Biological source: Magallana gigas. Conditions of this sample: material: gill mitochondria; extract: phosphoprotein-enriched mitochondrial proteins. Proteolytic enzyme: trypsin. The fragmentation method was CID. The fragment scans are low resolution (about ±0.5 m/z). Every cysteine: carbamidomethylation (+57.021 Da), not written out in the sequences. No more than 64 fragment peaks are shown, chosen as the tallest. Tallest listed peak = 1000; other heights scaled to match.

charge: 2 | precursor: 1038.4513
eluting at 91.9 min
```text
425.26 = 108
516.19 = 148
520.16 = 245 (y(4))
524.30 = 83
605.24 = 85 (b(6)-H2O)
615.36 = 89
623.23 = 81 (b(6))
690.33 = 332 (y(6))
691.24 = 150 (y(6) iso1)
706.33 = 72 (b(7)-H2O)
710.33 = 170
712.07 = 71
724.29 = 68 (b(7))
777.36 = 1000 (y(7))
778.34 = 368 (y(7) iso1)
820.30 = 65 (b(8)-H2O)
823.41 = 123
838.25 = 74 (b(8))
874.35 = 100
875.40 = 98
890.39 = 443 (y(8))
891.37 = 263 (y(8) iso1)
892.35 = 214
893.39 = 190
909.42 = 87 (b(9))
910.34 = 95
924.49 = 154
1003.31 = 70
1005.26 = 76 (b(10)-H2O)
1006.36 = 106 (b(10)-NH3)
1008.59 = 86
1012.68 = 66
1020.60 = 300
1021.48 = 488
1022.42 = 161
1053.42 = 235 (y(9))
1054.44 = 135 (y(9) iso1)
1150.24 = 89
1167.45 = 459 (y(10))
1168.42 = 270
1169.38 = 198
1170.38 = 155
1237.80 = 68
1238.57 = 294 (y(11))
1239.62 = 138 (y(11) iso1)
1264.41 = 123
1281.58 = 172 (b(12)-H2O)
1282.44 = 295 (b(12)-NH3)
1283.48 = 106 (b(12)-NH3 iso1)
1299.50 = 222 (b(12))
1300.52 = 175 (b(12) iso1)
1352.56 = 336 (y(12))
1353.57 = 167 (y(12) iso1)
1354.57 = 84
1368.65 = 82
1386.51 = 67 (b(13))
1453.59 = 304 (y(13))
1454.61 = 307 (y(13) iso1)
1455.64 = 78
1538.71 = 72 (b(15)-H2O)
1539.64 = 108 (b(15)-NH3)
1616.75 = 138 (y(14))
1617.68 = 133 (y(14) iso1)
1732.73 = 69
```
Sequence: GTDADYTNANYISGLDEEK
Est. probability: 0.99
Not ruled out: none in contention
Modifications: none
Formula: C87H130N22O37
Error: -4.2 ppm
Intensity explained: 65%
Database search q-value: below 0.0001
Precursor neutral mass: 2074.888 Da